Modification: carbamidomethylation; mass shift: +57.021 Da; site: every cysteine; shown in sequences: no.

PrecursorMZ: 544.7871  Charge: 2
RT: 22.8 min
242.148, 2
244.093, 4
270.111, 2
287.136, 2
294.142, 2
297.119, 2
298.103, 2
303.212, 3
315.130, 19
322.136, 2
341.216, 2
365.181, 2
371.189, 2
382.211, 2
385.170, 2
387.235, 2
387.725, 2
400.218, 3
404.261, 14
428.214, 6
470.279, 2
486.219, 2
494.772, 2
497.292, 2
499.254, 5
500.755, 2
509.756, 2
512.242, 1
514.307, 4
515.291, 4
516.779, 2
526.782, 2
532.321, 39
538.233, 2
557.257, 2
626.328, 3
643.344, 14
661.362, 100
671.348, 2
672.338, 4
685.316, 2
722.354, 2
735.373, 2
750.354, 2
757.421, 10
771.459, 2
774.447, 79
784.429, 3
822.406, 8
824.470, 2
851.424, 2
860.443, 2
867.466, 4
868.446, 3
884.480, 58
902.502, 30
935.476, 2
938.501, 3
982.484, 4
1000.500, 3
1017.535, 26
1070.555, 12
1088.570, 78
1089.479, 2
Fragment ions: 303.212 (y2 +KR), 404.261 (y3 +T), 532.321 (y4 +Q), 661.362 (y5 +E), 774.447 (y6 +L), 387.725 (y6^2), 902.502 (y7 +Q), 1017.535 (y8 +D), 315.130 (b3 +ADQ), 428.214 (b4 +L), 557.257 (b5 +E), 685.316 (b6 +Q), 387.235 (y3-NH3), 514.307 (y4-H2O), 515.291 (y4-NH3), 757.421 (y6-NH3), 1000.500 (y8-NH3), 500.755 (y8-NH3^2), 297.119 (b3-H2O), 298.103 (b3-NH3), 287.136 (a3), 400.218 (a4), 1088.570 (parent), 242.148 (QL internal), 244.093 (DQ internal), 486.219 (DQLE internal), 499.254 (QLEQ internal)
ID: ADQLEQTKR, probability 99%
Elemental formula: C44H77N15O17 | Calculated monoisotopic mass: 1087.5622 Da | Intensity explained: 73% | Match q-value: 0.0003 | Protein's organism: Mus musculus | Observed mass: 1087.560 Da | Cleavage: one end was not made by the enzyme | Residues whose order the peaks leave open: K8-R9

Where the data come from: The biological source of the sample is Mus musculus. Experimental condition: material: bone marrow myeloma cells; treatment: immunoprecipitation with anti-YBX1 antibody; extract: YBX1 immunoprecipitate, in-gel trypsin digest. Enzyme: trypsin. Spectra were recorded on Q Exactive HF using CID fragmentation.